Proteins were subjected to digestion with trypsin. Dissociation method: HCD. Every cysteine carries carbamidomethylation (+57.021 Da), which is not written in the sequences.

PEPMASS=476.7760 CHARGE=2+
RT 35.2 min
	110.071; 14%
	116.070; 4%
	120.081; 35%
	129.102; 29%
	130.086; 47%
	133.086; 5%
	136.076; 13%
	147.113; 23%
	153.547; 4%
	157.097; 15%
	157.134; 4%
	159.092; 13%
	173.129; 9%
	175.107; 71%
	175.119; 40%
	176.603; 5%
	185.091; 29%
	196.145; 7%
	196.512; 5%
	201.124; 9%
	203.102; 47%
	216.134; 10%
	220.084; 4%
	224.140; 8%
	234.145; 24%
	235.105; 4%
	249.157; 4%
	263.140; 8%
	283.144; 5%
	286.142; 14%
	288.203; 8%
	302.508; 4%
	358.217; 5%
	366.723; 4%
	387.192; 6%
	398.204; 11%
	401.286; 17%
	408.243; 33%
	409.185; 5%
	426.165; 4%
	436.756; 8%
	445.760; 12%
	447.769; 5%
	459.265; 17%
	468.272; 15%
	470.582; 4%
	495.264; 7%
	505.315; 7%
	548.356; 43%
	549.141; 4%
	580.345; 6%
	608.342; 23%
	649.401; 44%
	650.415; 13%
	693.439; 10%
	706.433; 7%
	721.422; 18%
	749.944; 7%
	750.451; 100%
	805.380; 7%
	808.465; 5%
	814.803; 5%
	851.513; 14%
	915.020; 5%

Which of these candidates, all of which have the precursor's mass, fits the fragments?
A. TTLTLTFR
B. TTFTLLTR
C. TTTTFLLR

TTTTFLLR, labeled C. Number of matched b and y ions: 4 for A, 4 for B and 7 for C.

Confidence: 0.99
What each peak is:
immonium F 120.08
a2+ 175.11
y1+ 175.12
b2-H2O+ 185.09
b2+ 203.10
b3-H2O+ 286.14
y2+ 288.20
y6-H2O++ 366.72
b4-H2O+ 387.19
y3+ 401.29
y4+ 548.36
y5+ 649.40
y6+ 750.45